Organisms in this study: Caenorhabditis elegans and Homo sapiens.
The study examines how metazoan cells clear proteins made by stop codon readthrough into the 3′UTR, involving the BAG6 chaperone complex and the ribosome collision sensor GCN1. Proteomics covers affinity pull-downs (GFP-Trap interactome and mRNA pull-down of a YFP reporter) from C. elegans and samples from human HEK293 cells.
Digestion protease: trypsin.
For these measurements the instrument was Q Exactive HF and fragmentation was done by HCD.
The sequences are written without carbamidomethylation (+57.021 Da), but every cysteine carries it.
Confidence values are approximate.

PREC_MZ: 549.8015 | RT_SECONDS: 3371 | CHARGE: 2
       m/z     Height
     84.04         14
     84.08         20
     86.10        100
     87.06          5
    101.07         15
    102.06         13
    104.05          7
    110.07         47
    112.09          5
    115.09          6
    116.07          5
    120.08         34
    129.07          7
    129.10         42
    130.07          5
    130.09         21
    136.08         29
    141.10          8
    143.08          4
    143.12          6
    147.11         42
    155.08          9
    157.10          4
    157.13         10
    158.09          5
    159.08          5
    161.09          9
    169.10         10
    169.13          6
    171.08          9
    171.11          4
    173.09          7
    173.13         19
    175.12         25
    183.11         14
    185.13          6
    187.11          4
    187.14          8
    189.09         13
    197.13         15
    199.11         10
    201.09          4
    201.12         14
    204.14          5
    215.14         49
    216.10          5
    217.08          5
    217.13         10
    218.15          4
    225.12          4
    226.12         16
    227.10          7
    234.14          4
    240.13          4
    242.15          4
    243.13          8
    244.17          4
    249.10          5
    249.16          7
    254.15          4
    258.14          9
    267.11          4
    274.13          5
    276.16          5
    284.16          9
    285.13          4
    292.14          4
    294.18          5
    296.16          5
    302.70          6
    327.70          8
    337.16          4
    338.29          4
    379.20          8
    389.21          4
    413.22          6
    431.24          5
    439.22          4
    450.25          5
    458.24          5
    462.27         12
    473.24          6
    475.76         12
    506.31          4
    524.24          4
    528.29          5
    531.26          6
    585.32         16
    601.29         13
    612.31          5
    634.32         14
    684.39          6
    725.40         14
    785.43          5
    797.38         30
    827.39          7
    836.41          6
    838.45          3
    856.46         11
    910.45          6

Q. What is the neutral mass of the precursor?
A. It comes to 1097.588 Da, via (m/z − 1.00728) × 2.

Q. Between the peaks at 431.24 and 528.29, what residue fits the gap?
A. A difference of 97.05 is observed; it matches proline (P), residue mass 97.05.

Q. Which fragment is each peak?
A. y1 = 147.11 | y2 = 294.18 | y3 = 431.24 | y4 = 528.29 | y5 = 585.32 | y6 = 684.39 | y7 = 785.43 | y8 = 856.46 | b2 = 243.13 | y1-H2O = 129.10 | y1-NH3 = 130.09 | y8-H2O = 838.45 | b2-H2O = 225.12 | b3-H2O = 296.16 | a1 = 102.06 | a2 = 215.14 | internal-TVG-H2O = 240.13 | internal-VGP = 254.15 | internal-TVG = 258.14 | internal-GPH = 292.14 | imm. E-H2O = 84.04 | imm. K-NH3 = 84.08 | imm. L/I = 86.10 | imm. H = 110.07 | imm. F = 120.08

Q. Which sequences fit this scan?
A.
  EIATVGPHFK (confidence 99%)

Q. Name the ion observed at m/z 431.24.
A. That peak, m/z 431.24, is y3: the last 3 residues (HFK), charge 1+.

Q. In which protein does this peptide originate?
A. Large ribosomal subunit protein uL30 (rpl-7, O01802, Caenorhabditis elegans), residues 189 to 198.

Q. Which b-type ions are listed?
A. b2.